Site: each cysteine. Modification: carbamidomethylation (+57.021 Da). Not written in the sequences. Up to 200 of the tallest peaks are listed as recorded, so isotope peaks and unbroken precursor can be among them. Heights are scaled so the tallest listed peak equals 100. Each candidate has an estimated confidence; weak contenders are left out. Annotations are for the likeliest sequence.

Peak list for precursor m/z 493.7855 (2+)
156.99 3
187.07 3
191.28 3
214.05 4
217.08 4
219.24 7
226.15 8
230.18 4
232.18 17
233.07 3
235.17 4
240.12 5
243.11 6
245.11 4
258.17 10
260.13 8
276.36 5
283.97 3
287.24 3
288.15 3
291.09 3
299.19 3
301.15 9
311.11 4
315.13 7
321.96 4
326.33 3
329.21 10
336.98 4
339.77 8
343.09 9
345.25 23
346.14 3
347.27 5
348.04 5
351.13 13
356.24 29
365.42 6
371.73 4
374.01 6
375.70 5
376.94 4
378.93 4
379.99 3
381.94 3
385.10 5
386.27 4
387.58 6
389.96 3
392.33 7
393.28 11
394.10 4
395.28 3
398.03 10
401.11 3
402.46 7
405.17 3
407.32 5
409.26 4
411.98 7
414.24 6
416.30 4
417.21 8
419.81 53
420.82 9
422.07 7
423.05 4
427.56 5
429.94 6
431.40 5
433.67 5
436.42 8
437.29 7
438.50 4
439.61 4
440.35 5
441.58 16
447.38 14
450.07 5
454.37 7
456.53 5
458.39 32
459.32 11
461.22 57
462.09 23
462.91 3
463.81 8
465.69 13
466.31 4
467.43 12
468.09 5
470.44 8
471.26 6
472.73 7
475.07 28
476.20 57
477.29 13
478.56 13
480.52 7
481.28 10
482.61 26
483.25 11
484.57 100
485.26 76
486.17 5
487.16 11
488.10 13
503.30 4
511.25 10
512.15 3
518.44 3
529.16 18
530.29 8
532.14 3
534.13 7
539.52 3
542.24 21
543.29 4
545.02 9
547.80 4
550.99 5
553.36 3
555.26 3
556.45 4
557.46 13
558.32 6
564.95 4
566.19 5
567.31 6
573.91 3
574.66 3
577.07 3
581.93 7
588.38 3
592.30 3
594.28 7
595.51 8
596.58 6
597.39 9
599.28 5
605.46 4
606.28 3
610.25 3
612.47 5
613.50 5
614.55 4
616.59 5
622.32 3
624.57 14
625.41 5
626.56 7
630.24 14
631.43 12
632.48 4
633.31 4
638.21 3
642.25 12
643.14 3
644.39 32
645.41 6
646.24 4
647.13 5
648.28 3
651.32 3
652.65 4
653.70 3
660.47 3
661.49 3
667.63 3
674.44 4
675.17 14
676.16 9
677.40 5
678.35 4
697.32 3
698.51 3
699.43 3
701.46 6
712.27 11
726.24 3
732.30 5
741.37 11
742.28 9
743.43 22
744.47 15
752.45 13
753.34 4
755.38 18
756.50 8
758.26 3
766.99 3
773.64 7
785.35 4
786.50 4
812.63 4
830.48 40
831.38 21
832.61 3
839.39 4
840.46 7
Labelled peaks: parent-H2O^2 at 484.57, y8 at 830.48, y6 at 644.39, y4 at 458.39, y3 at 345.25, y8 13C at 831.38, b8 at 755.38, y2 at 232.18, y5 at 557.46, y4 13C at 459.32, b6-H2O at 511.25, b4 at 343.09, y6 13C at 645.41, y5 13C at 558.32, b6-H2O 13C at 512.15
Proposed peptide: GVGESVIIGR 0.99
Modified residues: none
Formula: C42H75N13O14
Error: +0.8 ppm
Explained intensity: 19%
Bonds covered: 6 of 9
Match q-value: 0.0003
Protein match: DNA damage-inducible protein 1 (KP509_16G001200, A0A8T2SX11)
Position in protein: 248-257
Taxon: Ceratopteris richardii
Observed mass: 985.556 Da
Stretches of unproven order: G1-V2, G3-E4, G9-R10

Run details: Sampled organism(s): Ceratopteris richardii. Sample conditions: run type: fraction series; material: frond extract; extract: native extract, size exclusion chromatography. Digest: trypsin. The instrument used was Orbitrap Fusion. Fragment m/z values are accurate only to about 0.5.